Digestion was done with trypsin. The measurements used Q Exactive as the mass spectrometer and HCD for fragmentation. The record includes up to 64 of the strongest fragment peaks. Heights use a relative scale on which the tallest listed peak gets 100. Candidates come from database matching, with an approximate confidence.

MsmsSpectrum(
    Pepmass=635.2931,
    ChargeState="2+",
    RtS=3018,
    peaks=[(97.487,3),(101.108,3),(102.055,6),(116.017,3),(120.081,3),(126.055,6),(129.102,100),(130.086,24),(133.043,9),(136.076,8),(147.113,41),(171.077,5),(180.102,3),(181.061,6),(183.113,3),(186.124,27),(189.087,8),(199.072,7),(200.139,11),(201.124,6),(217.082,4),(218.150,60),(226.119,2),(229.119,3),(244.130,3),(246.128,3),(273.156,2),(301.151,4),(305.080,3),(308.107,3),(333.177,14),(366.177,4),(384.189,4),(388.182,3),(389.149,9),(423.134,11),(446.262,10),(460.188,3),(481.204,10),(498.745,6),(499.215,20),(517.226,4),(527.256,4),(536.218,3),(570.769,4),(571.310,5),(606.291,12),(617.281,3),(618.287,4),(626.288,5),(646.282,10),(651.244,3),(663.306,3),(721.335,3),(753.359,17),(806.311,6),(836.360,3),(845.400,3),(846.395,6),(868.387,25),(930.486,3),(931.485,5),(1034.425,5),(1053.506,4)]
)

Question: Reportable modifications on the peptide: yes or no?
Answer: Yes. Modification list: carbamidomethylation on C7.

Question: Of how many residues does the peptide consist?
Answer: Residues: 11.

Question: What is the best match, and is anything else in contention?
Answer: ESGKDFC[Carbamidomethyl]LDAK 0.99

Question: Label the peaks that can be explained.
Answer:
* 101.108 = Imm-K
* 102.055 = a_1
* 120.081 = Imm-F
* 129.102 = y_1-H2O
* 130.086 = y_1-NH3
* 133.043 = Imm-C(cam)
* 147.113 = y_1
* 186.124 = internal GK
* 189.087 = a_2
* 199.072 = b_2-H2O
* 200.139 = y_2-H2O
* 201.124 = y_2-NH3
* 217.082 = b_2
* 218.150 = y_2
* 229.119 = internal LD
* 244.130 = internal KD
* 273.156 = internal SGK
* 301.151 = internal GKD
* 308.107 = internal FC[Carbamidomethyl]
* 333.177 = y_3
* 384.189 = b_4-H2O
* 388.182 = internal SGKD
* 389.149 = internal C[Carbamidomethyl]LD
* 423.134 = internal DFC[Carbamidomethyl]
* 446.262 = y_4
* 460.188 = internal C[Carbamidomethyl]LDA
* 498.745 = y_8²⁺
* 499.215 = b_5-H2O
* 517.226 = b_5
* 527.256 = y_9²⁺
* 536.218 = internal DFC[Carbamidomethyl]L
* 570.769 = y_10²⁺
* 606.291 = y_5
* 626.288 = precursor-H2O²⁺
* 646.282 = b_6-H2O
* 753.359 = y_6
* 806.311 = b_7-H2O
* 868.387 = y_7
* 1034.425 = b_9-H2O
* 1053.506 = y_9

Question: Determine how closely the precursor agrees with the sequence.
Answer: Error +0.7 ppm vs. calculated m/z 635.2926.

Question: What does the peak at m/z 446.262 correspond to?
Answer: m/z 446.262, ion y_4, the last 4 residues (LDAK), charge 1+.

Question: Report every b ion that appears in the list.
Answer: b2 and b5.

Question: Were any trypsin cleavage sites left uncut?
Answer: Missed cleavages: 1; C-terminal to K4.